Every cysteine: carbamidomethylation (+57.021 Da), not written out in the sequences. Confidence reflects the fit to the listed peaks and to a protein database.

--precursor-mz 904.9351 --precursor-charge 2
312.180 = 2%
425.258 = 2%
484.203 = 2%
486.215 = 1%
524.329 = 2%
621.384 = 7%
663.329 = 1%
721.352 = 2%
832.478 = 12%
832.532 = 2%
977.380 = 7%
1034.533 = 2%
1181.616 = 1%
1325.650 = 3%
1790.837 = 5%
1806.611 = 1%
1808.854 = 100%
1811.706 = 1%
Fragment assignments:
y2	312.18
y3	425.26
y4	524.33
y5	621.38
y7	832.48
y9	1034.53
y10	1181.62
y12	1325.65
y12++	663.33
b4	484.20
b9	977.38
precursor	1808.85
Peptide call: [Gln->pyro-Glu]-QKEDGSFSDPNPVIHR
Confidence: firm
Theoretical neutral mass: 1807.8489 Da
Bonds covered: 8 of 15
Precursor neutral mass: 1807.856 Da

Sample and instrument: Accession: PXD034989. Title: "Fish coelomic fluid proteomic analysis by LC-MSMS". Cleaved with trypsin. The instrument was timsTOF Pro.